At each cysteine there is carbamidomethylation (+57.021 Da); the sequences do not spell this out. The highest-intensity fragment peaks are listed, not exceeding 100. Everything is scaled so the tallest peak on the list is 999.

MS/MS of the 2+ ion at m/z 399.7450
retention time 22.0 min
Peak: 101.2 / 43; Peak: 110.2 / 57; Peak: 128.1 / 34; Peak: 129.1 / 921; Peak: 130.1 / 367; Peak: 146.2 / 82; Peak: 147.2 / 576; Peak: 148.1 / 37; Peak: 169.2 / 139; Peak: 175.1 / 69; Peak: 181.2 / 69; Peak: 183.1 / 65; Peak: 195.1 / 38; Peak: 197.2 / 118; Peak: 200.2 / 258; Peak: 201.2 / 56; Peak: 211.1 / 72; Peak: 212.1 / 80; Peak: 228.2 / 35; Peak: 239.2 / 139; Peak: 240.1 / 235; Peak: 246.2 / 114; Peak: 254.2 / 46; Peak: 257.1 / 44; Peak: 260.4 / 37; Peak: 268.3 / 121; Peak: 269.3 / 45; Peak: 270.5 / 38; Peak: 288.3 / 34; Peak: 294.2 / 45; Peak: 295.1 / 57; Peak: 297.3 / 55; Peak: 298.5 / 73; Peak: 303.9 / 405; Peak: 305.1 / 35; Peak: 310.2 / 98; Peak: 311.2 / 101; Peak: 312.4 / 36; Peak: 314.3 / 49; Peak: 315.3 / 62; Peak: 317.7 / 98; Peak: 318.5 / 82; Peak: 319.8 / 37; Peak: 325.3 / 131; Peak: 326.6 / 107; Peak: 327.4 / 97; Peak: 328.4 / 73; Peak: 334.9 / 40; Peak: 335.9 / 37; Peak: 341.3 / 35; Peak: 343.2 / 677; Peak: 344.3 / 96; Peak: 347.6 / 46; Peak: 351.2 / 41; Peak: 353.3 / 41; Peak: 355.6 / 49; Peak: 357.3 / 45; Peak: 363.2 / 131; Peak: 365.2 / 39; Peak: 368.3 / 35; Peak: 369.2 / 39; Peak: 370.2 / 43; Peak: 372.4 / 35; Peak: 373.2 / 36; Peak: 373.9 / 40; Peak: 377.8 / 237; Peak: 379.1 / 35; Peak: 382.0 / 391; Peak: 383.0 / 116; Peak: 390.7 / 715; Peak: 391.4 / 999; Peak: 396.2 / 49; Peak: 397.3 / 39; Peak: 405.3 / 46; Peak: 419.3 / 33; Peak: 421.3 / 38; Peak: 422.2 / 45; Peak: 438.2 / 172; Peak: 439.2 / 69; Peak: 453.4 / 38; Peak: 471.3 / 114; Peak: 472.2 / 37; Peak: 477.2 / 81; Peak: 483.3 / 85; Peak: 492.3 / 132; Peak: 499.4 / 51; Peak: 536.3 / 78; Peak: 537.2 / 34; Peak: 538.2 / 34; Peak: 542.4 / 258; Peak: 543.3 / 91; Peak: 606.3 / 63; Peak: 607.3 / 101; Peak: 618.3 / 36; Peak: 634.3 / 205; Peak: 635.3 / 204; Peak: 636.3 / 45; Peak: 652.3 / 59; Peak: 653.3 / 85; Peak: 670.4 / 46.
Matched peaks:
* 101.2 = a1
* 129.1 = y1-H2O
* 147.2 = y1
* 228.2 = y2-H2O
* 239.2 = b2-H2O
* 240.1 = b2-NH3
* 246.2 = y2
* 257.1 = b2
* 310.2 = b3-H2O
* 311.2 = b3-NH3
* 325.3 = y3-H2O
* 343.2 = y3
* 390.7 = prec-H2O++
* 438.2 = b4-H2O
* 471.3 = y4
* 472.2 = y4 M+1
* 536.3 = b5-NH3
* 537.2 = b5-NH3 M+1
* 542.4 = y5
* 543.3 = y5 M+1
* 634.3 = b6-H2O
* 670.4 = y6
Best hit: QQAKPVK
Est. probability: 0.98
Alternative assignments: none close
Formula: C35H63N11O10; Bonds covered: 6 of 6; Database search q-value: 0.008; Precursor neutral mass: 797.475 Da; Order taken from the database: none

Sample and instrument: Peptides were produced with trypsin as the protease. Fragmentation method: HCD. Low-resolution MS/MS; allow 0.5 m/z on fragment masses.